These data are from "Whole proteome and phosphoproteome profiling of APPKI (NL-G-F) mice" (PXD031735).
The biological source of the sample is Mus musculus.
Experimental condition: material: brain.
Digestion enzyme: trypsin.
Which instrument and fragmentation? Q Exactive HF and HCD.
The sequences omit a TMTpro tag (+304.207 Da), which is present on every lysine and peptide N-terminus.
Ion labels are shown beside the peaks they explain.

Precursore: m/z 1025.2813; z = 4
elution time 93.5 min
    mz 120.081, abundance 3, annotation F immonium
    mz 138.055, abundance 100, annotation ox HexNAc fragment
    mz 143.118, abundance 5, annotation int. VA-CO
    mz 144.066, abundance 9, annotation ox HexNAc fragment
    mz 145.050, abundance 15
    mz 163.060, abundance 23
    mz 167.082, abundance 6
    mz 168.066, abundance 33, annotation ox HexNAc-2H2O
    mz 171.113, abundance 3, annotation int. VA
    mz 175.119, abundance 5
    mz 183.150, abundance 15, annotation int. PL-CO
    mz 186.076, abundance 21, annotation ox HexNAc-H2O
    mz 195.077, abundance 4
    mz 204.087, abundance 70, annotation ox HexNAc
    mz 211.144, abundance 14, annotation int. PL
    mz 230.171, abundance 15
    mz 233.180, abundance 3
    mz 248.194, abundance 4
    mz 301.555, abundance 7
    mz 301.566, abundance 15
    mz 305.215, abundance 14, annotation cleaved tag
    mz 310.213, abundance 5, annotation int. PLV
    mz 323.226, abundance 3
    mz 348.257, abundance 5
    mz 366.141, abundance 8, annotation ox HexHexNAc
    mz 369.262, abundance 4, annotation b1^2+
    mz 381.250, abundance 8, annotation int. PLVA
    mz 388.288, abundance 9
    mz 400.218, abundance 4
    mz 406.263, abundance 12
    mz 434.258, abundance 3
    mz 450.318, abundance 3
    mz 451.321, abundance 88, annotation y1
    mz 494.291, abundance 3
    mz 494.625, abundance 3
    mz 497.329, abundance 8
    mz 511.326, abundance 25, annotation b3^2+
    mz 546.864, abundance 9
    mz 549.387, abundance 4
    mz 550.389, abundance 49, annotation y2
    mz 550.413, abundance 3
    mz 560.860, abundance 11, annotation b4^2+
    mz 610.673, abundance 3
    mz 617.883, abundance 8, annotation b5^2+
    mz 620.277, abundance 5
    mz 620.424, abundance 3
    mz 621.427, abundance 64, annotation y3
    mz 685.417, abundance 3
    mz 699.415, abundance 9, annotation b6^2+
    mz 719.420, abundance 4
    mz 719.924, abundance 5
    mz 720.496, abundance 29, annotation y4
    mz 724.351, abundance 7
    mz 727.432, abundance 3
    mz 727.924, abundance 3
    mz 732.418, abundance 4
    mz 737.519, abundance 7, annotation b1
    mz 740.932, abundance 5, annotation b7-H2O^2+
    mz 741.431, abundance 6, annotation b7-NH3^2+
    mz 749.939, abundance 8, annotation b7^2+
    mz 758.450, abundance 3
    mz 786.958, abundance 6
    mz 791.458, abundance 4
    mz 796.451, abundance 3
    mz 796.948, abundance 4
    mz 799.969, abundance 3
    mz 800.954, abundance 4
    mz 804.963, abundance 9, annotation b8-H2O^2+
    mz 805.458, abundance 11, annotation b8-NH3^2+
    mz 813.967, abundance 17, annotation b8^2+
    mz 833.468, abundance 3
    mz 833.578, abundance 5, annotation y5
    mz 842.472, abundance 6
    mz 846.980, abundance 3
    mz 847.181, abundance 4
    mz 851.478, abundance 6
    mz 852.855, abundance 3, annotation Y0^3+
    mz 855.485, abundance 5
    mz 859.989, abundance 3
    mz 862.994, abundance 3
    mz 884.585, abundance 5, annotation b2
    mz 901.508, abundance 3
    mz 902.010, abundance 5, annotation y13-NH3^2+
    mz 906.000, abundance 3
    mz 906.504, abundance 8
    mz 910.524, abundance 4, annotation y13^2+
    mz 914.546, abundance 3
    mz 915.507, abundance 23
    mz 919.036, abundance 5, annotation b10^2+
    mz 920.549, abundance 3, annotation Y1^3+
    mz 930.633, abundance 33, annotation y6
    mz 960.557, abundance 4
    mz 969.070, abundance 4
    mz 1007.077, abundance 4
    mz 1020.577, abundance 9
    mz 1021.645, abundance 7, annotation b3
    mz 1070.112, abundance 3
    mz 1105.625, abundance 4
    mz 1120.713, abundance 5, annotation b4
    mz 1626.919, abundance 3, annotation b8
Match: KFHVN(HexNAc2Hex7)YTQPLVAVK picked at isotope +1
Confidence: strong
Not ruled out: none close
Formula: C160[13C]21H293N25[15N]6O73
Taxon: Mus musculus
Precursor neutral mass: 4097.096 Da (M+1 peak)
Residues the ladder does not order: none